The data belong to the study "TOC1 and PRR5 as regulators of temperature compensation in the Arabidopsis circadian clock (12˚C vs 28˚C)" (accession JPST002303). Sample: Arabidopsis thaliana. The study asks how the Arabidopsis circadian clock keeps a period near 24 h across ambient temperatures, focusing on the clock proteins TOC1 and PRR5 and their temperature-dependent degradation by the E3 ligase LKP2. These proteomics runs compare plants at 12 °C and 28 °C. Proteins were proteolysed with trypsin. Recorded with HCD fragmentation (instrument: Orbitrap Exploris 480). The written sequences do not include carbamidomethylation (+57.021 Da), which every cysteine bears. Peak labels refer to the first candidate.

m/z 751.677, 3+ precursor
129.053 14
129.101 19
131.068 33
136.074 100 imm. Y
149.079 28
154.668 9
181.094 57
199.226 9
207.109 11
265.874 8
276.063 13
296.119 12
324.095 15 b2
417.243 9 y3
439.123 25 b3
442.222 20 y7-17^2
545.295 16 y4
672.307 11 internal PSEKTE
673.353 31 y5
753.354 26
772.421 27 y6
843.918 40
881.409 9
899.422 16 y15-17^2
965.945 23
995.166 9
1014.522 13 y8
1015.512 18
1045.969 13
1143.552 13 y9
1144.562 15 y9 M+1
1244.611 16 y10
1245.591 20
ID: YCDEPSEKTENQVQQELR (prob. 90%)
Modifications: only the fixed ones
Chemical formula: C92H145N27O37S
Calculated monoisotopic mass: 2252.0015 Da
Explained intensity: 47%
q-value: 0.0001
Species: Arabidopsis thaliana
Measured neutral mass: 2252.009 Da
Stretches of unproven order: Y1-C2, E4-K8, N11-Q12, E16-R18